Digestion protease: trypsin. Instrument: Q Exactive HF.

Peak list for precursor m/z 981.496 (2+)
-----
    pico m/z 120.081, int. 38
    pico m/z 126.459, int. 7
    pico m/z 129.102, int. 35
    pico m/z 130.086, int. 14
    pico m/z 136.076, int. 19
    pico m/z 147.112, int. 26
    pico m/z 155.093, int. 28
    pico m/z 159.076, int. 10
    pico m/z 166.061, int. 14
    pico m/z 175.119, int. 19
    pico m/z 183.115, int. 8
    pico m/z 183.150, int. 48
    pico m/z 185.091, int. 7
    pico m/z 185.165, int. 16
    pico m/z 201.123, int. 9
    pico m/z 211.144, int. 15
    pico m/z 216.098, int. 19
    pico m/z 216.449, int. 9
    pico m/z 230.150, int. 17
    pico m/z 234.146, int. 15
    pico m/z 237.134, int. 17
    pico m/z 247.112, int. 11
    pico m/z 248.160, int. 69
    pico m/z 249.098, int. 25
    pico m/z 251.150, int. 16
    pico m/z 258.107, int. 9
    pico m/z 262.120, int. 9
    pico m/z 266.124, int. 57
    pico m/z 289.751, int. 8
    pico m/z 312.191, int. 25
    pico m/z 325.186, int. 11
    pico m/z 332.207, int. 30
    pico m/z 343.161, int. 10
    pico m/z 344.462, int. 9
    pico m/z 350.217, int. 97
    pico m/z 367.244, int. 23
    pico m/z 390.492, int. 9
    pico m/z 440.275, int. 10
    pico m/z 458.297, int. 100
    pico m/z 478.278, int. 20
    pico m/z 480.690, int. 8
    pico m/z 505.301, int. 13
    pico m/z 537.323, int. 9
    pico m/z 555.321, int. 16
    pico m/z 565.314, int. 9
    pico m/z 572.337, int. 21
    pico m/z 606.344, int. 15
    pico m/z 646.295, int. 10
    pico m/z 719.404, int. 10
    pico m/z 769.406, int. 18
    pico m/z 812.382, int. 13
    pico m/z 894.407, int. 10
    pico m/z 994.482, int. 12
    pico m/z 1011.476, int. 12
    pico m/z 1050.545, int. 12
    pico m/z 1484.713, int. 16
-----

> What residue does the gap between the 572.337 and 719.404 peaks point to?
Between the peaks lies a gap of 147.067, matching phenylalanine (F), for which the residue mass is 147.068.

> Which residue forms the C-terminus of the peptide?
Lysine, symbol K.

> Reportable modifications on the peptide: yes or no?
No, none to report.

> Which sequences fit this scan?
LVHQSMDTVTMFNPITK
Probability correct: 0.99

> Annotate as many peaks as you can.
120.081: imm. F, 129.102: y1-H2O, 130.086: y1-NH3, 147.112: y1, 183.150: int. PI-CO, 185.165: a2, 201.123: int. TV, 211.144: int. PI, 216.098: int. QS, 230.150: y2-H2O, 237.134: int. VH, 248.160: y2, 262.120: int. FN, 266.124: int. HQ, 312.191: int. PIT, 325.186: int. NPI, 332.207: b3-H2O, 350.217: b3, 458.297: y4, 478.278: b4, 555.321: y5-NH3, 565.314: b5, 572.337: y5, 719.404: y6, 894.407: b8-H2O, 994.482: b9-NH3, 1011.476: b9, 1050.545: y9, 1484.713: y13

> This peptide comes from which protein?
Acetolactate synthase, catabolic (budB, B4EVP3, Proteus mirabilis), residues 113 to 129.

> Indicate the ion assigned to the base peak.
The peak at m/z 458.297 is assigned to y4, which represents the last 4 residues (PITK), charge 1+.

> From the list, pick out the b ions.
b3, b4, b5 and b9.